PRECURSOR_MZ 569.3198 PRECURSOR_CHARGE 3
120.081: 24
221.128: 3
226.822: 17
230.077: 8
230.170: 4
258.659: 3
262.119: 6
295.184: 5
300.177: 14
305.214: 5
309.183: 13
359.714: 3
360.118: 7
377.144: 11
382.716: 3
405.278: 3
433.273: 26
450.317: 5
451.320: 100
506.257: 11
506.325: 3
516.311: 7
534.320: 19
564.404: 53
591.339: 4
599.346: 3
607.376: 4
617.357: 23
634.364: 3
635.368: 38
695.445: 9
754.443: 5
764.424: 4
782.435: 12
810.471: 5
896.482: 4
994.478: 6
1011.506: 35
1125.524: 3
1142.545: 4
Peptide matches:
* [TMTpro]-QTTFNDMIK[TMTpro] [secure]
PTMs: a TMTpro tag on the N-terminus and a TMTpro tag on K9
Chemical formula: C63[13C]14H126N14[15N]4O22S
Calculated monoisotopic mass: 1704.9366 Da
Precursor error: +0.6 ppm
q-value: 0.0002
Precursor neutral mass: 1704.938 Da
Order taken from the database: none
Peak assignments: 120.081 [imm F], 230.077 [int ND], 262.119 [int FN], 305.214 [tag ion], 377.144 [int FND], 405.278 [a1], 433.273 [b1], 451.320 [y1], 506.325 [a2], 516.311 [b2-H2O], 534.320 [b2], 564.404 [y2], 607.376 [a3], 617.357 [b3-H2O], 635.368 [b3], 695.445 [y3], 754.443 [a4], 764.424 [b4-H2O], 782.435 [b4], 810.471 [y4], 896.482 [b5], 994.478 [b6-NH3], 1011.506 [b6], 1125.524 [b7-NH3], 1142.545 [b7]

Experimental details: Proteins were cut into peptides with trypsin. Data acquired on Orbitrap Fusion Lumos.